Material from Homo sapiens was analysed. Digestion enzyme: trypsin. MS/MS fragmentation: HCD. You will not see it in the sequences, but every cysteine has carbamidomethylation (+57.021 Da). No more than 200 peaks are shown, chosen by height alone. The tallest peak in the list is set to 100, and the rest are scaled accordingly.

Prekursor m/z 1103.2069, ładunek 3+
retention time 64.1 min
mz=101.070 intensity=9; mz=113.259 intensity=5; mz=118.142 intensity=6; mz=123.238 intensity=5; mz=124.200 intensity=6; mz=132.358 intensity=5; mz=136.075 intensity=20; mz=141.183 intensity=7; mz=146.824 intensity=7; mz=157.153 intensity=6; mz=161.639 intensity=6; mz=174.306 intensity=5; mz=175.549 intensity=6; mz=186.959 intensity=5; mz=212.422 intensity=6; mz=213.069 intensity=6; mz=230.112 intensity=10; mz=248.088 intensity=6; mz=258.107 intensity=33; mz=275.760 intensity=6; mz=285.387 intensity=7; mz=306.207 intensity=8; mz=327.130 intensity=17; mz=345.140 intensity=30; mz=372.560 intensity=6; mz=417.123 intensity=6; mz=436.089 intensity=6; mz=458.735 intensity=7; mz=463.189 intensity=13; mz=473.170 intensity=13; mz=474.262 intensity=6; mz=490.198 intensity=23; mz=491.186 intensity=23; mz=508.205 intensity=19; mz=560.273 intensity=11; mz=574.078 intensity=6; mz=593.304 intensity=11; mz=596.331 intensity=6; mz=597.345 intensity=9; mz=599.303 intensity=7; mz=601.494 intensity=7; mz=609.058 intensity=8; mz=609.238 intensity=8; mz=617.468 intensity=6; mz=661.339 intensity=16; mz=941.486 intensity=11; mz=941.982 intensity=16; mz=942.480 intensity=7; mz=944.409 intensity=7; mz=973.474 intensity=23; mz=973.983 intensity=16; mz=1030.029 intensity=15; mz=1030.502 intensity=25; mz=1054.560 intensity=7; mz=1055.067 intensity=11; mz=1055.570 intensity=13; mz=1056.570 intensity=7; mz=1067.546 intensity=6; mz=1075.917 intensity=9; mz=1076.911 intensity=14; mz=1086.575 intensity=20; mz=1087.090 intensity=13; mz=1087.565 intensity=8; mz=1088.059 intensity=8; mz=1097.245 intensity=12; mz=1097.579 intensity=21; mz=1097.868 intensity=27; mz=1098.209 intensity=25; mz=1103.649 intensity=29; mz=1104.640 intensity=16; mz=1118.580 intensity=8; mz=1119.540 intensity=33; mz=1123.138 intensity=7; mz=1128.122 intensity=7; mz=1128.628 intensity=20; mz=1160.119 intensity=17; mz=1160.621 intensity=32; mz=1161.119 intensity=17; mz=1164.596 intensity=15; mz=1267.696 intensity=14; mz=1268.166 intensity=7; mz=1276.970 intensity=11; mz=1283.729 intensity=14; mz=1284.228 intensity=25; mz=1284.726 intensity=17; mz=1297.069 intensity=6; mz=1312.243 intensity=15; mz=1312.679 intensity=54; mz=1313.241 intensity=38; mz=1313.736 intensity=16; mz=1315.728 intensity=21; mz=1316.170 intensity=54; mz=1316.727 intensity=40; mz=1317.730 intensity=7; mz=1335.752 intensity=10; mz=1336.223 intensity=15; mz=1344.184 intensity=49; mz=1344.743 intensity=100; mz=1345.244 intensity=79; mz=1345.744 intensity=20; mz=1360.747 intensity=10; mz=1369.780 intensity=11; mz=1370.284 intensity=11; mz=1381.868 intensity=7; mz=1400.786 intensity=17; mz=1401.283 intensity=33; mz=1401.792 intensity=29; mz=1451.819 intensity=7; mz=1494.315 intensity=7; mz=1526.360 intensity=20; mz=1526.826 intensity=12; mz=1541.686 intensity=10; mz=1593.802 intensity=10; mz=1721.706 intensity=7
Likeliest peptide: QESYLGPTLFLLGGNSQFVHPSHHPEIM(ox)R
Confidence: highly likely
Molecular formula: C149H223N41O43S
Calculated monoisotopic mass: 3306.6244 Da
Mass error: -7.7 ppm
Matched intensity: 26%
Order taken from the database: Q1-E2, G6-L12, G13-H20, P21-H24, P25-R29
Identified fragments:
101.070: a1
136.075: imm. Y
230.112: a2
258.107: b2
327.130: b3-H2O
345.140: b3
490.198: b4-H2O
491.186: b4-NH3
508.205: b4
560.273: y9²⁺
661.339: y5
973.474: y17²⁺
973.983: y17²⁺ 13C
1119.540: y9
1344.184: y24²⁺
1344.743: b12-H2O
1345.744: b12-H2O 13C